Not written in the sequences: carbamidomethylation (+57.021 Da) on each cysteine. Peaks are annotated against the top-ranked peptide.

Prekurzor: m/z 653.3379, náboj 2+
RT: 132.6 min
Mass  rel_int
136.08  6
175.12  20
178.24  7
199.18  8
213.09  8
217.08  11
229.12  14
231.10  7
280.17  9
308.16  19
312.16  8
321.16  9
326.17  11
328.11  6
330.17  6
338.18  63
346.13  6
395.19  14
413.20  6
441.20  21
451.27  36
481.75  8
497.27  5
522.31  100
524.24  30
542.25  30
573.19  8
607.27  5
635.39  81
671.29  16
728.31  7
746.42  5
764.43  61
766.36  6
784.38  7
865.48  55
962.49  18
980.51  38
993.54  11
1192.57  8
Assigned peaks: y1 (175.12), y2 (338.18), y3 (451.27), y4 (522.31), y5 (635.39), y6 (764.43), y7 (865.48), y8 (980.51), b2 (213.09), b3 (326.17), b4 (441.20), b5 (542.25), b6 (671.29), b7 (784.38), y2-NH3 (321.16), y6-H2O (746.42), y8-H2O (962.49), y8-H2O++ (481.75), b3-H2O (308.16), b5-H2O (524.24), b7-H2O (766.36), a4 (413.20), int(DT) (217.08), int(LD) (229.12), int(TE) (231.10), int(TLD-H2O) (312.16), int(DTE-H2O) (328.11), int(TLD) (330.17), int(DTE) (346.13), Imm-Y (136.08)
Best hit: [Gln->pyro-Glu]-QTLDTEIAIYR - 99%
Modifications: cyclisation to pyroglutamate on the N-terminus | Formula: C58H92N14O20 | Mass error: +0.0 ppm | Bonds covered: 9 of 10 | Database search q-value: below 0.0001 | Protein: Intermediate filament protein ifb-2 (ifb-2, Q19286) | Location: 368-378 | Species: Caenorhabditis elegans | Order not fixed by the main ion series: Q1-T2

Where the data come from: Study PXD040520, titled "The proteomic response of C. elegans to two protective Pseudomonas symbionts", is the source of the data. The sample was obtained from Caenorhabditis elegans. Sample details: material: whole body; genotype: wild type; treatment: Pseudomonas lurida MYb11; time: 12 h post L4 (young adult); medium: peptone-free medium plates. Cleavage enzyme: trypsin. Acquired on Orbitrap Fusion Lumos with HCD.